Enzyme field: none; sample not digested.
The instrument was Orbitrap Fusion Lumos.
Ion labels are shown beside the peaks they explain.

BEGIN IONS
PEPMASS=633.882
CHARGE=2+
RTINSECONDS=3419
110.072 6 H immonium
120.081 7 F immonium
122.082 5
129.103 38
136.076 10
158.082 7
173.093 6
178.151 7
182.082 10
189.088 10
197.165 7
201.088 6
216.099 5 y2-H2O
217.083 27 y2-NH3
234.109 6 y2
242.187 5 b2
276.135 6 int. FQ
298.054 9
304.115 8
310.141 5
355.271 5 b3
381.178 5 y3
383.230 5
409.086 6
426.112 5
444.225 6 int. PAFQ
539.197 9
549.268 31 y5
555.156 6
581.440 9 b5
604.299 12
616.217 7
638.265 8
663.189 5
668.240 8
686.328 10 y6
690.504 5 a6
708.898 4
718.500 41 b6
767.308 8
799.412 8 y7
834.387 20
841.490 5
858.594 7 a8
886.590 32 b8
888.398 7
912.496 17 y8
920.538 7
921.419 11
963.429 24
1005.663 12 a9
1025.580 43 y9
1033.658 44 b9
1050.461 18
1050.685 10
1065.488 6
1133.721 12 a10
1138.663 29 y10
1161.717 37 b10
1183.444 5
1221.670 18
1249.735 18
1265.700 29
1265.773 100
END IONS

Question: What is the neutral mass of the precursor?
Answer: 1265.749 Da, where the mass equals 2 times (m/z − 1.00728).

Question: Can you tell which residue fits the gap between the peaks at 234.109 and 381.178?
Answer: The gap is 147.069, which matches phenylalanine (F), residue mass 147.068.

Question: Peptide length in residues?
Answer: Number of residues: 11.

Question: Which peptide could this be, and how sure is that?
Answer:
1. KLLLLHPAFQS [0.99]

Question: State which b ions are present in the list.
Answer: b2, b3, b5, b6, b8, b9 and b10.

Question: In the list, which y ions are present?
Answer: y2, y3, y5, y6, y7, y8, y9 and y10.

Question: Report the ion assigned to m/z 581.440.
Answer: The ion at m/z 581.440 is b5, corresponding to the first 5 residues (KLLLL), charge 1+.

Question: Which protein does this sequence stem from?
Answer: Metal cation symporter ZIP14 (SLC39A14, Q15043), residues 2 to 12.